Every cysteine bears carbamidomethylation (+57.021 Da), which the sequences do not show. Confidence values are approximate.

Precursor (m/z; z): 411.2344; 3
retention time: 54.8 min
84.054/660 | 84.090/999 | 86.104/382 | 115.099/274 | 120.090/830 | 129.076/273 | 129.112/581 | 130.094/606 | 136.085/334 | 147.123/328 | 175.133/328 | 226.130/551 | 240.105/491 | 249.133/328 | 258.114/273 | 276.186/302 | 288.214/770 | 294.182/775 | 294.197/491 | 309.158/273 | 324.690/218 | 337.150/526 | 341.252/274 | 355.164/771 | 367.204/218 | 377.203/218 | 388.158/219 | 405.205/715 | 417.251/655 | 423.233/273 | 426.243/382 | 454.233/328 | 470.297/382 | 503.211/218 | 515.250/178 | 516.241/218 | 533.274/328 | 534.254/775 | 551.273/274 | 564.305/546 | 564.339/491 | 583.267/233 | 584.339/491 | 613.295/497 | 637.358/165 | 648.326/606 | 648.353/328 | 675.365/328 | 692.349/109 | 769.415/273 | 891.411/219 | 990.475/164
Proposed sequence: LKVENPQEFK
Estimated confidence: very high, 99%
Mass error: +16.6 ppm; Protein: Transcription termination factor Rho (rho, P56466); Position in protein: 43-52; Species: Helicobacter pylori; Order not shown by the fragments: L1-K2, Q7-E8, F9-K10
Labelled peaks: y2 = 294.182, b3 = 341.252, y3-H2O = 405.205, b4 = 470.297, y4-H2O = 533.274, y4-NH3 = 534.254, y4 = 551.273, b5 = 584.339, y5 = 648.326, y7 = 891.411, y8 = 990.475

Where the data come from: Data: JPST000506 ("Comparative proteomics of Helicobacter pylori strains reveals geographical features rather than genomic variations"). The sample: organism: Helicobacter pylori. Digestion protease: trypsin.